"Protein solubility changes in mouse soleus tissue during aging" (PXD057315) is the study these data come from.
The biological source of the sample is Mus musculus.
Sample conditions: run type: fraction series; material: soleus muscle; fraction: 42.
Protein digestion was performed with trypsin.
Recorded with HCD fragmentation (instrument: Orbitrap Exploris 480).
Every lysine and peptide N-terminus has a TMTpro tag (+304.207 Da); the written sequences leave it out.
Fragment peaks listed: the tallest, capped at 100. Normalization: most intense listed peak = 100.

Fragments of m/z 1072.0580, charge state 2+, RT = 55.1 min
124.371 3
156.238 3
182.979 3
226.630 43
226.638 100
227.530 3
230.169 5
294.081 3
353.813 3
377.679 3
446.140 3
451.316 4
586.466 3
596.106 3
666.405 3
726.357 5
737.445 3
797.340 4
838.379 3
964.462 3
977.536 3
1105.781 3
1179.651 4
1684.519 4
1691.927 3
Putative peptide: YEETHAELEASQK [90%]
Molecular formula: C81[13C]14H149N19[15N]4O32 | Theoretical neutral mass: 2142.1090 Da | Error: -3.5 ppm
Peak assignments: 451.32: y1 +K | 666.41: y3 +SQ | 737.45: y4 +A | 1179.65: y8 | 726.36: b3 +YEE | 964.46: b5 +TH | 838.38: b12-NH3++